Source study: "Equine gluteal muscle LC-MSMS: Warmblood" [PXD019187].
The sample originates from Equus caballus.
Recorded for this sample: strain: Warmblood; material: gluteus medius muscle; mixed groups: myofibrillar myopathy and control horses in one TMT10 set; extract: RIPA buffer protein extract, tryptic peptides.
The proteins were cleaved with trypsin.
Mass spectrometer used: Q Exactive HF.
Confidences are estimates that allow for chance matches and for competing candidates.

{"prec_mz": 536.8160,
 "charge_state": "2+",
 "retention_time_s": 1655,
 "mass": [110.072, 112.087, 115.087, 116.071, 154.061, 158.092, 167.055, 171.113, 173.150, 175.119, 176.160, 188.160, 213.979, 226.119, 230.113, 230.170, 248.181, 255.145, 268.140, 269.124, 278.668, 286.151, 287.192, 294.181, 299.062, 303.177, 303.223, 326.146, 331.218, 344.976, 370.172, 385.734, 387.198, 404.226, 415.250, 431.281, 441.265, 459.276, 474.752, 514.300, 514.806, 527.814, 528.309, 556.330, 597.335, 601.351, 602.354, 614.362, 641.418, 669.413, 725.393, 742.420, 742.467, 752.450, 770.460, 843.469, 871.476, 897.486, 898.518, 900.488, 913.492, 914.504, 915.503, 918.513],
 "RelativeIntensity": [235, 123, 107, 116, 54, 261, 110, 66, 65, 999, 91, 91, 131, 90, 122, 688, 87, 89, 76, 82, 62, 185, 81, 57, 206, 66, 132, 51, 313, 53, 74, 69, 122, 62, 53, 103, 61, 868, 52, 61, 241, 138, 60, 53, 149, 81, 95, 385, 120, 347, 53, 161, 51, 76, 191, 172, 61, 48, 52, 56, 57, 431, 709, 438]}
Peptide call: [TMT6plex]-TQPLTQR
P(correct): 0.99
Precursor mass error: -6.1 ppm
Share of listed intensity explained: 57%
Bonds covered: 6 of 6
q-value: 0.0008
Source protein: Tetratricopeptide repeat protein 38 (TTC38, A0A9L0TIW2)
Position in protein: 102-108
Neutral mass: 1071.617 Da
Peak annotations: 175.119 (y1+), 459.276 (b2+), 230.170 (whole tag), 614.362 (y5+), 669.413 (b4+), 331.218 (b1+), 158.092 (y1-NH3+), 770.460 (b5+), 286.151 (y2-NH3+), 742.420 (y6+), 597.335 (y5-NH3+), 527.814 (prec-H2O++), 303.223 (a1+), 112.087 (imm(R-NH3)), 387.198 (y3-NH3+), 230.113 (TQ internal), 641.418 (a4+), 431.281 (a2+), 226.119 (QP internal), 752.450 (b5-H2O+), 303.177 (y2+), 404.226 (y3+), 441.265 (b2-H2O+), 528.309 (prec-NH3++), 725.393 (y6-NH3+), 556.330 (b3+), 898.518 (b6+), 742.467 (a5+)